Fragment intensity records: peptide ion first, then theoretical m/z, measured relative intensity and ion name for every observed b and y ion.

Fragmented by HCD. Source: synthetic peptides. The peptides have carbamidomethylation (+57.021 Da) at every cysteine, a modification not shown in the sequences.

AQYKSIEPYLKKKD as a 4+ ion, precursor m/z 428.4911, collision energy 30
134.045 Th / 18 (y1)
200.103 Th / 28 (b2)
211.143 Th / 4 (y5+++)
259.668 Th / 4 (y4++)
262.140 Th / 15 (y2)
316.211 Th / 7 (y5++)
390.235 Th / 18 (y3)
397.742 Th / 5 (y6++)
446.269 Th / 100 (y7++)
450.266 Th / 10 (y11+++)
504.620 Th / 36 (y12+++)
510.790 Th / 10 (y8++)
518.330 Th / 19 (y4)
547.307 Th / 5 (y13+++)
567.332 Th / 6 (y9++)
578.293 Th / 5 (b5)
610.848 Th / 71 (y10++)
631.414 Th / 27 (y5)
674.895 Th / 11 (y11++)
794.477 Th / 13 (y6)
891.530 Th / 37 (y7)
1020.572 Th / 6 (y8)

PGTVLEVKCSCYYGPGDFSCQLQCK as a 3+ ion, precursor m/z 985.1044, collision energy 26
147.113 Th / 12 (y1)
155.081 Th / 24 (b2)
256.129 Th / 44 (b3)
307.143 Th / 60 (y2)
355.198 Th / 43 (b4)
435.202 Th / 27 (y3)
468.282 Th / 42 (b5)
548.286 Th / 32 (y4)
597.324 Th / 63 (b6)
670.292 Th / 98 (y11++)
676.345 Th / 18 (y5)
696.393 Th / 72 (b7)
697.826 Th / 6 (b12++)
698.803 Th / 87 (y12++)
780.334 Th / 16 (y13++)
824.488 Th / 14 (b8)
836.375 Th / 21 (y6)
861.866 Th / 6 (y14++)
923.407 Th / 58 (y7)
1070.476 Th / 37 (y8)
1129.460 Th / 12 (y18++)
1178.995 Th / 8 (y19++)
1185.503 Th / 19 (y9)
1203.514 Th / 6 (b21++)
1242.524 Th / 19 (y10)
1243.516 Th / 35 (y20++)
1300.058 Th / 11 (y21++)
1339.577 Th / 84 (y11)
1349.592 Th / 7 (y22++)
1394.644 Th / 11 (b12)
1396.598 Th / 100 (y12)
1557.708 Th / 30 (b13)
1559.662 Th / 35 (y13)
1614.729 Th / 27 (b14)

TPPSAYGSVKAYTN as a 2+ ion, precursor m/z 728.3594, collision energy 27
133.061 Th / 7 (y1)
199.108 Th / 43 (b2)
234.108 Th / 15 (y2)
296.160 Th / 5 (b3)
383.193 Th / 5 (b4)
397.172 Th / 4 (y3)
454.230 Th / 11 (b5)
468.209 Th / 2 (y4)
530.277 Th / 3 (b11++)
596.304 Th / 9 (y5)
611.809 Th / 6 (b12++)
617.293 Th / 9 (b6)
629.309 Th / 37 (y12++)
662.333 Th / 6 (b13++)
674.314 Th / 2 (b7)
677.836 Th / 100 (y13++)
695.372 Th / 3 (y6)
782.404 Th / 3 (y7)
839.426 Th / 16 (y8)
860.415 Th / 4 (b9)
988.510 Th / 2 (b10)
1002.489 Th / 16 (y9)
1059.547 Th / 3 (b11)
1073.526 Th / 5 (y10)
1160.558 Th / 7 (y11)
1222.610 Th / 6 (b12)
1257.611 Th / 49 (y12)
1323.658 Th / 2 (b13)

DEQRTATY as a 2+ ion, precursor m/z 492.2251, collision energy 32
182.081 Th / 100 (y1)
245.077 Th / 20 (b2)
265.122 Th / 9 (b4++)
283.129 Th / 51 (y2)
315.646 Th / 5 (b5++)
351.164 Th / 3 (b6++)
373.135 Th / 2 (b3)
401.688 Th / 2 (b7++)
529.237 Th / 16 (b4)
611.315 Th / 20 (y5)
630.284 Th / 23 (b5)
701.321 Th / 72 (b6)
739.373 Th / 58 (y6)
802.369 Th / 49 (b7)

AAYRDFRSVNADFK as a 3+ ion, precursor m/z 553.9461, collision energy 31
147.113 Th / 11 (y1)
294.181 Th / 34 (y2)
440.725 Th / 1 (b7++)
533.775 Th / 1 (b9++)
542.283 Th / 28 (y9++)
577.273 Th / 25 (b5)
590.797 Th / 2 (b10++)
626.315 Th / 2 (b11++)
683.829 Th / 100 (b12++)
757.363 Th / 7 (b13++)

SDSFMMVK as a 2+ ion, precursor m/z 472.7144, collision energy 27
147.113 Th / 25 (y1)
203.066 Th / 54 (b2)
246.181 Th / 16 (y2)
290.098 Th / 5 (b3)
377.222 Th / 19 (y3)
508.262 Th / 35 (y4)
655.331 Th / 22 (y5)
742.363 Th / 100 (y6)
857.390 Th / 19 (y7)

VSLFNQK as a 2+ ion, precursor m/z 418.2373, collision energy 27
147.113 Th / 2 (y1)
187.108 Th / 25 (b2)
275.171 Th / 7 (y2)
300.192 Th / 1 (b3)
325.187 Th / 6 (y5++)
368.703 Th / 1 (y6++)
389.214 Th / 20 (y3)
536.283 Th / 47 (y4)
649.367 Th / 60 (y5)
736.399 Th / 100 (y6)

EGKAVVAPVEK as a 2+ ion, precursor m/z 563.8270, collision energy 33
147.113 Th / 35 (y1)
276.155 Th / 32 (y2)
315.166 Th / 14 (b3)
375.224 Th / 5 (y3)
386.203 Th / 31 (b4)
470.795 Th / 13 (y9++)
472.277 Th / 100 (y4)
485.272 Th / 13 (b5)
499.306 Th / 8 (y10++)
543.314 Th / 55 (y5)
584.340 Th / 6 (b6)
642.382 Th / 57 (y6)
655.377 Th / 23 (b7)
741.451 Th / 58 (y7)
812.488 Th / 81 (y8)
851.499 Th / 7 (b9)

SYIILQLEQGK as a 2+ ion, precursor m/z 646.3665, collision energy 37
147.113 Th / 4 (y1)
204.134 Th / 16 (y2)
251.103 Th / 100 (b2)
332.193 Th / 25 (y3)
364.187 Th / 39 (b3)
461.235 Th / 22 (y4)
477.271 Th / 6 (b4)
574.320 Th / 28 (y5)
702.378 Th / 14 (y6)
815.462 Th / 34 (y7)
928.546 Th / 18 (y8)
1041.630 Th / 6 (y9)

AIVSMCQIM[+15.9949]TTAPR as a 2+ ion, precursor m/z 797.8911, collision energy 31
175.119 Th / 10 (y1)
185.128 Th / 100 (b2)
272.172 Th / 63 (y2)
284.197 Th / 29 (b3)
343.209 Th / 36 (y3)
371.229 Th / 17 (b4)
444.257 Th / 27 (y4)
502.269 Th / 3 (b5)
545.304 Th / 37 (y5)
547.260 Th / 17 (y9++)
612.780 Th / 7 (y10++)
656.296 Th / 5 (y11++)
662.300 Th / 2 (b6)
692.340 Th / 52 (y6)
705.831 Th / 7 (y12++)
790.359 Th / 3 (b7)
805.424 Th / 48 (y7)
903.443 Th / 2 (b8)
933.482 Th / 63 (y8)
1093.513 Th / 79 (y9)
1224.553 Th / 37 (y10)
1311.585 Th / 65 (y11)
1410.654 Th / 18 (y12)

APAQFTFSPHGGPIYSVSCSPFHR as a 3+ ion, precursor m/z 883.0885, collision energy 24
169.097 Th / 33 (b2)
240.134 Th / 17 (b3)
368.193 Th / 50 (b4)
515.261 Th / 17 (b5)
556.299 Th / 17 (y4)
599.786 Th / 17 (b12++)
704.854 Th / 33 (b14++)
782.372 Th / 33 (y14++)
786.386 Th / 33 (b15++)
803.362 Th / 33 (y6)
890.394 Th / 67 (y7)
899.428 Th / 50 (y16++)
942.944 Th / 50 (y17++)
989.462 Th / 17 (y8)
1016.478 Th / 33 (y18++)
1067.002 Th / 83 (y19++)
1076.494 Th / 33 (y9)
1140.536 Th / 100 (y20++)
1141.542 Th / 67 (b11)
1204.566 Th / 17 (y21++)
1239.557 Th / 33 (y10)
1240.084 Th / 50 (y22++)

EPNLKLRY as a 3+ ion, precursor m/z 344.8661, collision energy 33
182.081 Th / 12 (y1)
290.184 Th / 6 (y4++)
338.182 Th / 33 (y2)
346.726 Th / 6 (y5++)
403.748 Th / 13 (y6++)
451.266 Th / 100 (y3)
452.274 Th / 34 (y7++)
579.361 Th / 55 (y4)
692.445 Th / 16 (y5)
806.488 Th / 14 (y6)

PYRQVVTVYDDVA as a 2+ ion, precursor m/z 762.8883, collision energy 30
189.123 Th / 15 (y2)
261.123 Th / 3 (b2)
372.214 Th / 14 (b6++)
417.224 Th / 5 (b3)
422.737 Th / 38 (b7++)
472.272 Th / 26 (b8++)
545.283 Th / 6 (b4)
553.803 Th / 7 (b9++)
582.241 Th / 5 (y5)
611.317 Th / 22 (b10++)
644.352 Th / 20 (b5)
668.830 Th / 100 (b11++)
718.364 Th / 4 (b12++)
743.420 Th / 66 (b6)
844.468 Th / 48 (b7)
943.536 Th / 79 (b8)
1106.599 Th / 15 (b9)
1221.626 Th / 12 (b10)
1264.653 Th / 2 (y11)
1336.653 Th / 61 (b11)